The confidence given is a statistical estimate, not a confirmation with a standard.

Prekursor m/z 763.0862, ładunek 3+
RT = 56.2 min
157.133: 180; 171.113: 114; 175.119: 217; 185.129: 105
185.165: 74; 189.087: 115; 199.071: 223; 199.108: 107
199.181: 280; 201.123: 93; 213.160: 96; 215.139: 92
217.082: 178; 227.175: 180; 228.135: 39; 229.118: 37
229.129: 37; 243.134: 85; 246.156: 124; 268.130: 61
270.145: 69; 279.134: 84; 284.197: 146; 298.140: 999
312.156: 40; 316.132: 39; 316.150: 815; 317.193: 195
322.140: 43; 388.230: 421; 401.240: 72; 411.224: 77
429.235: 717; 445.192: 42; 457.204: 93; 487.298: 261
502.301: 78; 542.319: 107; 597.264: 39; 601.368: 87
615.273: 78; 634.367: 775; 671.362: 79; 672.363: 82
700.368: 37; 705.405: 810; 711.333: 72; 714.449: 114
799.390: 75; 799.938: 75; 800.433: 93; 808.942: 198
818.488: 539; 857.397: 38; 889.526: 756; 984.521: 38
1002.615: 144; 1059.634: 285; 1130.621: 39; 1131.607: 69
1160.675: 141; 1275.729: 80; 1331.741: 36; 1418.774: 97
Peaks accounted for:
175.12 y1
246.16 y2
317.19 y3
388.23 y4
487.30 y5
634.37 y6
705.41 y7
818.49 y8
889.53 y9
1002.62 y10
1059.63 y11
1160.68 y12
1331.74 y14
1418.77 y15
808.94 y17 2+
217.08 b2
316.15 b3
429.24 b4
542.32 b5
671.36 b6
229.13 y2-NH3
799.94 y17-H2O 2+
800.43 y17-NH3 2+
199.07 b2-H2O
298.14 b3-H2O
411.22 b4-H2O
189.09 a2
401.24 a4
157.13 internal IA-CO
171.11 internal GI
185.13 internal IA
185.17 internal VI-CO
199.11 internal PT
199.18 internal II-CO
201.12 internal TV
213.16 internal VI
215.14 internal IE-CO
227.18 internal II
243.13 internal IE
457.20 internal PTSGN
Putative IDs:
#1 DTVIIEPTSGNTGIALAFVAAAR - 0.99
Bonds covered: 19 of 22; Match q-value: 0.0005; Protein: Cysteine synthase (Cthe_1840, A3DGI2); Location: 67-89; Residues the ladder does not order: D1-T2, P7-T8, G10-N11

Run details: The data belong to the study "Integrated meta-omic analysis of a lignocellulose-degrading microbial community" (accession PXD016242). Sample details: organism: SEM1b microbial consortium (Ruminiclostridium thermocellum, Coprothermobacter proteolyticus, Methanothermobacter thermautotrophicus and others); material: cells from culture; medium: spruce cellulose medium; time: 13 h. Protein cleavage by trypsin. MS instrument: Q Exactive | fragmentation: HCD.